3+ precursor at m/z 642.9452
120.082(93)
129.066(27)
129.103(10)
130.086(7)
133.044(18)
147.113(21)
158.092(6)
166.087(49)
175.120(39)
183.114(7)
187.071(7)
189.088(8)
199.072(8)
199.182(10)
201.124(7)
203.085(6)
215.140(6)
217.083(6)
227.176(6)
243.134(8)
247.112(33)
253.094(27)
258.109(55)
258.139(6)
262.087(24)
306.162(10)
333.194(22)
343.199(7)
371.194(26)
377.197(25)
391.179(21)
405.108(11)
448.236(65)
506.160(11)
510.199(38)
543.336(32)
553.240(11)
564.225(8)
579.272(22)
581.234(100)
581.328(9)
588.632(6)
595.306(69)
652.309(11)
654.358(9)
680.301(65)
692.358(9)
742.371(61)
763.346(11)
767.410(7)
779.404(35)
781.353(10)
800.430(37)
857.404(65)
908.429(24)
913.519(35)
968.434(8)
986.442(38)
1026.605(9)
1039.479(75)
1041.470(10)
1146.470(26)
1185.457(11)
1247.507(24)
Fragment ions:
y(1): 175.120
y(2): 306.162
y(3): 377.197
y(4): 448.236
y(5): 595.306
y(6): 742.371
y(7): 857.404
y(8): 986.442
y(9): 1146.470
y(10): 1247.507
b(2): 253.094
b(4): 510.199
b(5): 581.234
b(6): 680.301
b(7): 781.353
b(7)^2+: 391.179
b(10): 1185.457
y(1)-NH3: 158.092
y(8)-H2O: 968.434
b(7)-H2O: 763.346
a(5): 553.240
a(6): 652.309
internal-VT-H2O: 183.114
internal-VT: 201.124
internal-AM: 203.085
internal-EQ: 258.109
internal-TC[+57.0215]: 262.087
internal-C[+57.0215]ED: 405.108
internal-TC[+57.0215]ED: 506.160
imm(F): 120.082
imm(C(cam)): 133.044
Ranking: {"HDEQAVTC[+57.0215]EDFFAAMR": 0.99}
Modifications: carbamidomethylation on C8
Calculated monoisotopic mass: 1925.8036 Da
Error: +5.3 ppm
Share of listed intensity explained: 62%
Bond coverage: 13 of 15
Observed mass: 1925.814 Da
Stretches of unproven order: H1-D2, E3-Q4

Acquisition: The analysed material came from Arabidopsis thaliana. The peptides result from digestion with trypsin. Instrument used: Q Exactive.